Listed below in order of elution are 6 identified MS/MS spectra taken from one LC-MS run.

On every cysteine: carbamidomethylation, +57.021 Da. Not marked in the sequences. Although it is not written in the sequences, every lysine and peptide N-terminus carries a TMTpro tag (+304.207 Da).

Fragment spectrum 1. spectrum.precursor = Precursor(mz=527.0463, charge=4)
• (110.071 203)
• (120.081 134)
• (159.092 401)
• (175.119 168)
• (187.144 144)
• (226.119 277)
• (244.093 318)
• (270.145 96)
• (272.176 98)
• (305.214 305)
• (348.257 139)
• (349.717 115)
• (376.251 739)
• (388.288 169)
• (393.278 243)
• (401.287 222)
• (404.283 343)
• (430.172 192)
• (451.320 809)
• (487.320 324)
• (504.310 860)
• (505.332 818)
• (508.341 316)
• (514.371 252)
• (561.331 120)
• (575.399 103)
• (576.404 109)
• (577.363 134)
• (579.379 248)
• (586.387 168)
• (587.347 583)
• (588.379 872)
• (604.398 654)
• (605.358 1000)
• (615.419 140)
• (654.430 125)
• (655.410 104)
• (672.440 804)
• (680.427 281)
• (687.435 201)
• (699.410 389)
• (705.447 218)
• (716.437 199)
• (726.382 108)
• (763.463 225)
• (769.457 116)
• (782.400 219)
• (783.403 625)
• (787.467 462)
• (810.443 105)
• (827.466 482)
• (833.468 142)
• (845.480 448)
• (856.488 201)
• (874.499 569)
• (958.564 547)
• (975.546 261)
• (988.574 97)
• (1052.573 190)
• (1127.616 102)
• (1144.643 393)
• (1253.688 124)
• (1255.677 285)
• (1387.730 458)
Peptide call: AQTLDQWLEQHK
Probability correct: 99%
Ion assignments:
• (110.071 203) = immonium H
• (120.081 134) = ?
• (159.092 401) = immonium W
• (175.119 168) = ?
• (187.144 144) = ?
• (226.119 277) = ?
• (244.093 318) = internal DQ
• (270.145 96) = ?
• (272.176 98) = ?
• (305.214 305) = whole tag
• (348.257 139) = a1
• (349.717 115) = ?
• (376.251 739) = b1
• (388.288 169) = ?
• (393.278 243) = ?
• (401.287 222) = ?
• (404.283 343) = ?
• (430.172 192) = internal DQW
• (451.320 809) = y1
• (487.320 324) = ?
• (504.310 860) = b2
• (505.332 818) = ?
• (508.341 316) = ?
• (514.371 252) = ?
• (561.331 120) = ?
• (575.399 103) = ?
• (576.404 109) = ?
• (577.363 134) = a3
• (579.379 248) = ?
• (586.387 168) = ?
• (587.347 583) = b3-H2O
• (588.379 872) = y2
• (604.398 654) = ?
• (605.358 1000) = b3
• (615.419 140) = ?
• (654.430 125) = ?
• (655.410 104) = ?
• (672.440 804) = ?
• (680.427 281) = ?
• (687.435 201) = ?
• (699.410 389) = y3-NH3
• (705.447 218) = ?
• (716.437 199) = y3
• (726.382 108) = ?
• (763.463 225) = ?
• (769.457 116) = ?
• (782.400 219) = ?
• (783.403 625) = ?
• (787.467 462) = ?
• (810.443 105) = ?
• (827.466 482) = y4-H2O
• (833.468 142) = b5
• (845.480 448) = y4
• (856.488 201) = ?
• (874.499 569) = ?
• (958.564 547) = y5
• (975.546 261) = ?
• (988.574 97) = ?
• (1052.573 190) = ?
• (1127.616 102) = y6-NH3
• (1144.643 393) = y6
• (1253.688 124) = ?
• (1255.677 285) = y7-NH3
• (1387.730 458) = y8

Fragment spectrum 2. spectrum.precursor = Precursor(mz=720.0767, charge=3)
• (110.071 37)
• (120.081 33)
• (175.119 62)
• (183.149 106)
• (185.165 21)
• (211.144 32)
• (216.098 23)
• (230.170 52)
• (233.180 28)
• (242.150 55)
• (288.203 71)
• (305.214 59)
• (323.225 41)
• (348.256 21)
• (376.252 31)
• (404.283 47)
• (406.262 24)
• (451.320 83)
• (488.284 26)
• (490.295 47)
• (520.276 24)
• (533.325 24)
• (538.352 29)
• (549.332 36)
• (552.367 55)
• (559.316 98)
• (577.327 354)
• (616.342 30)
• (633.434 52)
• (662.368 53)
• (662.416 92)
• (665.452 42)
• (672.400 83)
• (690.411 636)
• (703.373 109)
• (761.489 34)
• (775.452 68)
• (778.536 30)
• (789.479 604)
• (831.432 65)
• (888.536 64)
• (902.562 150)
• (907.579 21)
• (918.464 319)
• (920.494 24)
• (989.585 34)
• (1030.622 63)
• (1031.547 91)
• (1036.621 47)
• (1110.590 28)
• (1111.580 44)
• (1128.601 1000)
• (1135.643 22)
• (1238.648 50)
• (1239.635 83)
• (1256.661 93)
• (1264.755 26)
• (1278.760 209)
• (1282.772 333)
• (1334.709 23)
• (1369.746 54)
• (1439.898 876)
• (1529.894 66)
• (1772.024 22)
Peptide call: ANSLVLQPISQSQAEIR
Probability correct: 99%
Ion assignments:
• (110.071 37) = ?
• (120.081 33) = ?
• (175.119 62) = y1
• (183.149 106) = internal PI-CO
• (185.165 21) = ?
• (211.144 32) = internal PI
• (216.098 23) = internal SQ
• (230.170 52) = ?
• (233.180 28) = ?
• (242.150 55) = internal LQ
• (288.203 71) = y2
• (305.214 59) = whole tag
• (323.225 41) = ?
• (348.256 21) = a1
• (376.252 31) = b1
• (404.283 47) = ?
• (406.262 24) = ?
• (451.320 83) = ?
• (488.284 26) = y4
• (490.295 47) = b2
• (520.276 24) = ?
• (533.325 24) = ?
• (538.352 29) = ?
• (549.332 36) = a3
• (552.367 55) = ?
• (559.316 98) = b3-H2O
• (577.327 354) = b3
• (616.342 30) = y5
• (633.434 52) = ?
• (662.368 53) = ?
• (662.416 92) = a4
• (665.452 42) = ?
• (672.400 83) = b4-H2O
• (690.411 636) = b4
• (703.373 109) = y6
• (761.489 34) = a5
• (775.452 68) = ?
• (778.536 30) = ?
• (789.479 604) = b5
• (831.432 65) = y7
• (888.536 64) = ?
• (902.562 150) = b6
• (907.579 21) = ?
• (918.464 319) = y8
• (920.494 24) = ?
• (989.585 34) = ?
• (1030.622 63) = b7
• (1031.547 91) = y9
• (1036.621 47) = ?
• (1110.590 28) = y10-H2O
• (1111.580 44) = y10-NH3
• (1128.601 1000) = y10
• (1135.643 22) = ?
• (1238.648 50) = y11-H2O
• (1239.635 83) = y11-NH3
• (1256.661 93) = y11
• (1264.755 26) = ?
• (1278.760 209) = ?
• (1282.772 333) = ?
• (1334.709 23) = ?
• (1369.746 54) = y12
• (1439.898 876) = ?
• (1529.894 66) = ?
• (1772.024 22) = ?
Likely interfering peptide: VEELLTK, 2+, precursor 720.45. Ions: y1 451.320, b2 533.325, y2 552.367, b3 662.368, y3 665.452, b4 775.452, y4 778.536, b5 888.536, y5 907.579, b6 989.585, y6 1036.621

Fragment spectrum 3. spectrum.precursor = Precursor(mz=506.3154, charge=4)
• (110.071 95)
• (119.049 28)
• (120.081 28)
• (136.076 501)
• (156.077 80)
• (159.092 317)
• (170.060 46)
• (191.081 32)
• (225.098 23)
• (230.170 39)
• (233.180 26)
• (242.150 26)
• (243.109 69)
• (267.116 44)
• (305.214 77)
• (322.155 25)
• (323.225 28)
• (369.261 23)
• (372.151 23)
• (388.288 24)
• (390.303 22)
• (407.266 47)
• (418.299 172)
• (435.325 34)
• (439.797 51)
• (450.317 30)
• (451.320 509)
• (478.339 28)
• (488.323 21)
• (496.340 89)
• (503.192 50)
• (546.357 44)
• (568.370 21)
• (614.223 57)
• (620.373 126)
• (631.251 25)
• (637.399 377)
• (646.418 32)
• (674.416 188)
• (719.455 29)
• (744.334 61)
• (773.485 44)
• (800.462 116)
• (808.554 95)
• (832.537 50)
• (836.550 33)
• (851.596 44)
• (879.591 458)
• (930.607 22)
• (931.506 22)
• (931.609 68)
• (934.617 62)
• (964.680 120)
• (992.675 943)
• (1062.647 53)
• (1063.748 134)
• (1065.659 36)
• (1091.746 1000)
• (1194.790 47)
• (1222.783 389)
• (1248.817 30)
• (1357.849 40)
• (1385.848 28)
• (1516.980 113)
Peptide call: KAALVMYWK
Probability correct: 99%
Ion assignments:
• (110.071 95) = ?
• (119.049 28) = ?
• (120.081 28) = ?
• (136.076 501) = immonium Y
• (156.077 80) = ?
• (159.092 317) = immonium W
• (170.060 46) = ?
• (191.081 32) = ?
• (225.098 23) = ?
• (230.170 39) = ?
• (233.180 26) = ?
• (242.150 26) = ?
• (243.109 69) = ?
• (267.116 44) = ?
• (305.214 77) = whole tag
• (322.155 25) = ?
• (323.225 28) = ?
• (369.261 23) = b1 2+
• (372.151 23) = ?
• (388.288 24) = ?
• (390.303 22) = ?
• (407.266 47) = ?
• (418.299 172) = ?
• (435.325 34) = ?
• (439.797 51) = ?
• (450.317 30) = ?
• (451.320 509) = y1
• (478.339 28) = ?
• (488.323 21) = b4-NH3 2+
• (496.340 89) = ?
• (503.192 50) = ?
• (546.357 44) = ?
• (568.370 21) = ?
• (614.223 57) = ?
• (620.373 126) = y2-NH3
• (631.251 25) = ?
• (637.399 377) = y2
• (646.418 32) = ?
• (674.416 188) = ?
• (719.455 29) = ?
• (744.334 61) = ?
• (773.485 44) = ?
• (800.462 116) = y3
• (808.554 95) = b2
• (832.537 50) = ?
• (836.550 33) = ?
• (851.596 44) = a3
• (879.591 458) = b3
• (930.607 22) = ?
• (931.506 22) = y4
• (931.609 68) = ?
• (934.617 62) = ?
• (964.680 120) = a4
• (992.675 943) = b4
• (1062.647 53) = ?
• (1063.748 134) = a5
• (1065.659 36) = ?
• (1091.746 1000) = b5
• (1194.790 47) = a6
• (1222.783 389) = b6
• (1248.817 30) = ?
• (1357.849 40) = a7
• (1385.848 28) = b7
• (1516.980 113) = ?

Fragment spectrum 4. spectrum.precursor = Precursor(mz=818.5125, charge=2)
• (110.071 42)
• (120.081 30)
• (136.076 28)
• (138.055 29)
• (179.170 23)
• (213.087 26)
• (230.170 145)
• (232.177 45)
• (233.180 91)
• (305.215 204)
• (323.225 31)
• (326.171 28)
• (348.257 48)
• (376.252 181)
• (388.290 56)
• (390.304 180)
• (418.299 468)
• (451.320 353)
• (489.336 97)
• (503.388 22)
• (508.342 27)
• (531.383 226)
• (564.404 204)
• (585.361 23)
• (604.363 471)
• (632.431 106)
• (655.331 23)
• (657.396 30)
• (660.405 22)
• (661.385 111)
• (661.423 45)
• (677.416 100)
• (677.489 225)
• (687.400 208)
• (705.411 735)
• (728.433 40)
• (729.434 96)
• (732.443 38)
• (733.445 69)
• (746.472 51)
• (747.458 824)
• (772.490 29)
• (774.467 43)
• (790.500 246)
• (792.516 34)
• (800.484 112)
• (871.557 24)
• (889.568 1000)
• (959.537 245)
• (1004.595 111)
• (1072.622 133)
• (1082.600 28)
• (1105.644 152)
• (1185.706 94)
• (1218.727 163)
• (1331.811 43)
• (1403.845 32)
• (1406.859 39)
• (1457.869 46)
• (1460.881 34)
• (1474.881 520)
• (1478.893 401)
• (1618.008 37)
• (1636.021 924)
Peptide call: IITDPDILK
Probability correct: 99%
Ion assignments:
• (110.071 42) = ?
• (120.081 30) = ?
• (136.076 28) = ?
• (138.055 29) = ?
• (179.170 23) = ?
• (213.087 26) = internal DP
• (230.170 145) = ?
• (232.177 45) = ?
• (233.180 91) = ?
• (305.215 204) = whole tag
• (323.225 31) = ?
• (326.171 28) = internal PDI
• (348.257 48) = ?
• (376.252 181) = ?
• (388.290 56) = ?
• (390.304 180) = a1
• (418.299 468) = b1
• (451.320 353) = y1
• (489.336 97) = ?
• (503.388 22) = a2
• (508.342 27) = ?
• (531.383 226) = b2
• (564.404 204) = y2
• (585.361 23) = ?
• (604.363 471) = ?
• (632.431 106) = b3
• (655.331 23) = ?
• (657.396 30) = ?
• (660.405 22) = ?
• (661.385 111) = ?
• (661.423 45) = ?
• (677.416 100) = ?
• (677.489 225) = y3
• (687.400 208) = ?
• (705.411 735) = ?
• (728.433 40) = ?
• (729.434 96) = ?
• (732.443 38) = ?
• (733.445 69) = ?
• (746.472 51) = ?
• (747.458 824) = b4
• (772.490 29) = ?
• (774.467 43) = ?
• (790.500 246) = ?
• (792.516 34) = y4
• (800.484 112) = ?
• (871.557 24) = y5-H2O
• (889.568 1000) = y5
• (959.537 245) = b6
• (1004.595 111) = y6
• (1072.622 133) = b7
• (1082.600 28) = ?
• (1105.644 152) = y7
• (1185.706 94) = b8
• (1218.727 163) = y8
• (1331.811 43) = ?
• (1403.845 32) = ?
• (1406.859 39) = ?
• (1457.869 46) = ?
• (1460.881 34) = ?
• (1474.881 520) = ?
• (1478.893 401) = ?
• (1618.008 37) = ?
• (1636.021 924) = parent

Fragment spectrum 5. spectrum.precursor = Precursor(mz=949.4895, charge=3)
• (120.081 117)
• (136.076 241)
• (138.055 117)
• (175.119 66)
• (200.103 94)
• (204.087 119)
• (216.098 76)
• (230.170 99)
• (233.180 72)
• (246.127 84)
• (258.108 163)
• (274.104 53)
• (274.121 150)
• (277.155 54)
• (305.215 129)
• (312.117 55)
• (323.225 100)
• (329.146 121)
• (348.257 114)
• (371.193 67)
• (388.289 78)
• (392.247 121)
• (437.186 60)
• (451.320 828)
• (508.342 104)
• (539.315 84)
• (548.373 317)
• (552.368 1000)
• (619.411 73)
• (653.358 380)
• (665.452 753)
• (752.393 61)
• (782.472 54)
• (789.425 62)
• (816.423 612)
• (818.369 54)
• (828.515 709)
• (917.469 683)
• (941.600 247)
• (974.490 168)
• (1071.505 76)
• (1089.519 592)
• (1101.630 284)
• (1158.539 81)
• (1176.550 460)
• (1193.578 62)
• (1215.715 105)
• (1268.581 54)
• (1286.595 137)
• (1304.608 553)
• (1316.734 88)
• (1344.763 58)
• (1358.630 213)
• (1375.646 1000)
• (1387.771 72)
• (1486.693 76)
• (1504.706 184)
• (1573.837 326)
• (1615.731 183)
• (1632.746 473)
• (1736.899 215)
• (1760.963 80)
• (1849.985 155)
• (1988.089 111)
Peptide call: SFNYTGDSQAQELCLYLTK
Probability correct: 99%
Ion assignments:
• (120.081 117) = immonium F
• (136.076 241) = immonium Y
• (138.055 117) = ?
• (175.119 66) = ?
• (200.103 94) = internal QA
• (204.087 119) = ?
• (216.098 76) = internal SQ
• (230.170 99) = ?
• (233.180 72) = ?
• (246.127 84) = internal LC-CO
• (258.108 163) = internal QE
• (274.104 53) = internal TGD
• (274.121 150) = internal LC
• (277.155 54) = internal LY
• (305.215 129) = whole tag
• (312.117 55) = ?
• (323.225 100) = ?
• (329.146 121) = internal AQE
• (348.257 114) = ?
• (371.193 67) = internal QEL
• (388.289 78) = ?
• (392.247 121) = b1
• (437.186 60) = internal CLY
• (451.320 828) = y1
• (508.342 104) = ?
• (539.315 84) = b2
• (548.373 317) = ?
• (552.368 1000) = y2
• (619.411 73) = ?
• (653.358 380) = b3
• (665.452 753) = y3
• (752.393 61) = ?
• (782.472 54) = ?
• (789.425 62) = ?
• (816.423 612) = b4
• (818.369 54) = ?
• (828.515 709) = y4
• (917.469 683) = b5
• (941.600 247) = y5
• (974.490 168) = b6
• (1071.505 76) = b7-H2O
• (1089.519 592) = b7
• (1101.630 284) = y6
• (1158.539 81) = b8-H2O
• (1176.550 460) = b8
• (1193.578 62) = ?
• (1215.715 105) = ?
• (1268.581 54) = ?
• (1286.595 137) = b9-H2O
• (1304.608 553) = b9
• (1316.734 88) = ?
• (1344.763 58) = ?
• (1358.630 213) = b10-NH3
• (1375.646 1000) = b10
• (1387.771 72) = ?
• (1486.693 76) = ?
• (1504.706 184) = ?
• (1573.837 326) = ?
• (1615.731 183) = b12-NH3
• (1632.746 473) = b12
• (1736.899 215) = ?
• (1760.963 80) = ?
• (1849.985 155) = ?
• (1988.089 111) = ?

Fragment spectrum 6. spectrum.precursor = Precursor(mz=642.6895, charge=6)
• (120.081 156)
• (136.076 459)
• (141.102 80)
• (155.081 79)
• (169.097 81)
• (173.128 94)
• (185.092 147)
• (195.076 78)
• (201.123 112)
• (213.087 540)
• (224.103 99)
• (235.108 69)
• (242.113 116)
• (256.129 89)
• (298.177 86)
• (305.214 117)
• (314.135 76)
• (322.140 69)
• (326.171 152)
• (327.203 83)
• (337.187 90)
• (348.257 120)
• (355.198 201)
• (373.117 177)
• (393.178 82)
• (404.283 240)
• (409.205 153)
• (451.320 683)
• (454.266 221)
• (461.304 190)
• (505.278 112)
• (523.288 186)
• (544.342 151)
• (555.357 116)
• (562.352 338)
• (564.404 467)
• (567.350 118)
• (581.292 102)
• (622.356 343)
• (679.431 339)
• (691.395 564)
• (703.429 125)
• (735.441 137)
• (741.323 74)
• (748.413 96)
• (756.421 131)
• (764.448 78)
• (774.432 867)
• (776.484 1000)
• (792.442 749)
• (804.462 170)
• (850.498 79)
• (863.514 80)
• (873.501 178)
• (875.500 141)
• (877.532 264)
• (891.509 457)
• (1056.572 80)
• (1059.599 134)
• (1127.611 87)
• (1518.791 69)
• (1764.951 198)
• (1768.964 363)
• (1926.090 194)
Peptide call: VGTETVPAPGSLVISAYAVCPDITATVTPDLK
Probability correct: 90%
Ion assignments:
• (120.081 156) = ?
• (136.076 459) = immonium Y
• (141.102 80) = internal PA-CO
• (155.081 79) = internal PG
• (169.097 81) = internal PA
• (173.128 94) = internal TV-CO
• (185.092 147) = internal PD-CO
• (195.076 78) = ?
• (201.123 112) = internal TV
• (213.087 540) = internal PD
• (224.103 99) = internal PGS-H2O
• (235.108 69) = internal AY
• (242.113 116) = internal PGS
• (256.129 89) = ?
• (298.177 86) = internal TVP
• (305.214 117) = whole tag
• (314.135 76) = internal TPD
• (322.140 69) = internal SAY
• (326.171 152) = internal PDI
• (327.203 83) = ?
• (337.187 90) = ?
• (348.257 120) = ?
• (355.198 201) = internal PGSL
• (373.117 177) = internal CPD
• (393.178 82) = internal SAYA
• (404.283 240) = b1
• (409.205 153) = ?
• (451.320 683) = y1
• (454.266 221) = internal PGSLV
• (461.304 190) = b2
• (505.278 112) = ?
• (523.288 186) = internal PAPGSL
• (544.342 151) = b3-H2O
• (555.357 116) = ?
• (562.352 338) = b3
• (564.404 467) = y2
• (567.350 118) = internal PGSLVI
• (581.292 102) = ?
• (622.356 343) = ?
• (679.431 339) = y3
• (691.395 564) = b4
• (703.429 125) = ?
• (735.441 137) = ?
• (741.323 74) = ?
• (748.413 96) = ?
• (756.421 131) = ?
• (764.448 78) = a5
• (774.432 867) = b5-H2O
• (776.484 1000) = y4
• (792.442 749) = b5
• (804.462 170) = ?
• (850.498 79) = ?
• (863.514 80) = a6
• (873.501 178) = b6-H2O
• (875.500 141) = ?
• (877.532 264) = y5
• (891.509 457) = b6
• (1056.572 80) = ?
• (1059.599 134) = b8
• (1127.611 87) = ?
• (1518.791 69) = ?
• (1764.951 198) = ?
• (1768.964 363) = ?
• (1926.090 194) = ?

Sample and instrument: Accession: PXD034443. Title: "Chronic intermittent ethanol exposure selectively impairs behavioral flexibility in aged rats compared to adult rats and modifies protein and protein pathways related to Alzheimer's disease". The sample under study is from Rattus norvegicus. Sample conditions: material: hippocampus; time: aged (70 weeks old at start); tmt mix: ethanol gavage and water gavage rats; fraction: 6. Digest: trypsin. The data come from Q Exactive HF.